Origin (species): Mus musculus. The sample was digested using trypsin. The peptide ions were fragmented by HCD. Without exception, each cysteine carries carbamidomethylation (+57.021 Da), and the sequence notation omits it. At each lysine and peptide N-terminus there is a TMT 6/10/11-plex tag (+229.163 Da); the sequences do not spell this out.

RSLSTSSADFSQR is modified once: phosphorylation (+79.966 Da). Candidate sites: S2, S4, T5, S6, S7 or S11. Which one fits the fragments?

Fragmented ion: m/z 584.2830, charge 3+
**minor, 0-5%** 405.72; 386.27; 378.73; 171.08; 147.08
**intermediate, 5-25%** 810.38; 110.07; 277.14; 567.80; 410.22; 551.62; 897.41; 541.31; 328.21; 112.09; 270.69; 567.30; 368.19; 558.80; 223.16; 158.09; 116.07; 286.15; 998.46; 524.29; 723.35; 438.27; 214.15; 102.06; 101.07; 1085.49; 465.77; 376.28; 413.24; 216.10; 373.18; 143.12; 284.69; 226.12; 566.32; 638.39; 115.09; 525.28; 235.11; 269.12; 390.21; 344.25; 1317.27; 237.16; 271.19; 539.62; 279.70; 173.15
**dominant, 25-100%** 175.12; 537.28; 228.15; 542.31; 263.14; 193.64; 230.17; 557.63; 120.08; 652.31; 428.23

Putting the modification on S2 matches b2^2 at 277.14 and y10 at 1085.49; putting it on S4 does not. Looking at b2^2 at 277.14, y9 at 998.46 and y10 at 1085.49, the match is with S2, not with T5. b2^2 at 277.14, y8 at 897.41 and y9 at 998.46 can be explained by S2 but not by S6. The site is S2: RS(+79.97)LSTSSADFSQR.

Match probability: 0.99
Peak identities: 101.07 imm Q, 112.09 imm R-NH3, 120.08 imm F, 158.09 y1-NH3, 175.12 y1, 193.64 b1^2, 216.10 SQ internal, 228.15 b2-H3PO4^2, 230.17 whole tag, 235.11 FS internal, 277.14 b2^2, 284.69 b3-H3PO4^2, 286.15 y2-NH3, 328.21 b4-H3PO4^2, 368.19 b4-H2O^2, 373.18 y3-NH3, 378.73 b5-H3PO4^2, 386.27 b1, 390.21 y3, 465.77 b7-H3PO4^2, 525.28 a2, 537.28 y4, 551.62 precursor-H3PO4^3, 558.80 b9-H3PO4^2, 652.31 y5, 723.35 y6, 810.38 y7, 897.41 y8, 998.46 y9, 1085.49 y10